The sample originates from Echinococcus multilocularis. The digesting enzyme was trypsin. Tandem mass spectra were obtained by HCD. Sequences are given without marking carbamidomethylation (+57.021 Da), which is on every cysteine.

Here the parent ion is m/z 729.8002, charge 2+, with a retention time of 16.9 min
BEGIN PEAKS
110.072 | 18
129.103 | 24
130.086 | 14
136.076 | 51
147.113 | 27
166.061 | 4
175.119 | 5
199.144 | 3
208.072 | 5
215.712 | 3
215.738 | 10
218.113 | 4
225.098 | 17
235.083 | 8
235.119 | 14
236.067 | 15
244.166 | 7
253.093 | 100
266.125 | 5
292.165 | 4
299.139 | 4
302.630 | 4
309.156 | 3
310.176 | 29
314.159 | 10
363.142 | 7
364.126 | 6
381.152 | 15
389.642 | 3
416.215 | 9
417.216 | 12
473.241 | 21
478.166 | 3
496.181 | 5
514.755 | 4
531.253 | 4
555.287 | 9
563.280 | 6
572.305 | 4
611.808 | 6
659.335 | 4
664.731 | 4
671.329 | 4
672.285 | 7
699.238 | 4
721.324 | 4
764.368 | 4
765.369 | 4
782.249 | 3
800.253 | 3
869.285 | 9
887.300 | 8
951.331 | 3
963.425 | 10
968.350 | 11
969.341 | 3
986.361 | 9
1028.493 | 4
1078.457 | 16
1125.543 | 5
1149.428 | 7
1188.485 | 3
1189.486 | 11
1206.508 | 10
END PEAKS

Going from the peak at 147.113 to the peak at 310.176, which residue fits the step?
Spacing 163.063 -> tyrosine (Y), residue mass 163.063.

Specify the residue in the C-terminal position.
Lysine, K.

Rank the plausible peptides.
DHQDGSCSVYYK
Conf.: 99%

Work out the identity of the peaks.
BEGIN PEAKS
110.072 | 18 [immonium H]
129.103 | 24 [y1-H2O]
130.086 | 14 [y1-NH3]
136.076 | 51 [immonium Y]
147.113 | 27 [y1]
166.061 | 4 [unknown]
175.119 | 5 [unknown]
199.144 | 3 [unknown]
208.072 | 5 [unknown]
215.712 | 3 [unknown]
215.738 | 10 [unknown]
218.113 | 4 [unknown]
225.098 | 17 [a2]
235.083 | 8 [b2-H2O]
235.119 | 14 [unknown]
236.067 | 15 [unknown]
244.166 | 7 [unknown]
253.093 | 100 [b2]
266.125 | 5 [HQ internal]
292.165 | 4 [y2-H2O]
299.139 | 4 [unknown]
302.630 | 4 [unknown]
309.156 | 3 [unknown]
310.176 | 29 [y2]
314.159 | 10 [unknown]
363.142 | 7 [b3-H2O]
364.126 | 6 [b3-NH3]
381.152 | 15 [b3]
389.642 | 3 [unknown]
416.215 | 9 [unknown]
417.216 | 12 [unknown]
473.241 | 21 [y3]
478.166 | 3 [b4-H2O]
496.181 | 5 [b4]
514.755 | 4 [unknown]
531.253 | 4 [unknown]
555.287 | 9 [y4-NH3]
563.280 | 6 [unknown]
572.305 | 4 [y4]
611.808 | 6 [unknown]
659.335 | 4 [y5]
664.731 | 4 [unknown]
671.329 | 4 [unknown]
672.285 | 7 [y11++]
699.238 | 4 [unknown]
721.324 | 4 [unknown]
764.368 | 4 [unknown]
765.369 | 4 [unknown]
782.249 | 3 [b7-H2O]
800.253 | 3 [b7]
869.285 | 9 [b8-H2O]
887.300 | 8 [b8]
951.331 | 3 [unknown]
963.425 | 10 [y8]
968.350 | 11 [b9-H2O]
969.341 | 3 [b9-NH3]
986.361 | 9 [b9]
1028.493 | 4 [unknown]
1078.457 | 16 [y9]
1125.543 | 5 [unknown]
1149.428 | 7 [b10]
1188.485 | 3 [y10-H2O]
1189.486 | 11 [y10-NH3]
1206.508 | 10 [y10]
END PEAKS

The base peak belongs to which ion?
Assignment for m/z 253.093: b2, i.e. the first 2 residues (DH), charge 1+.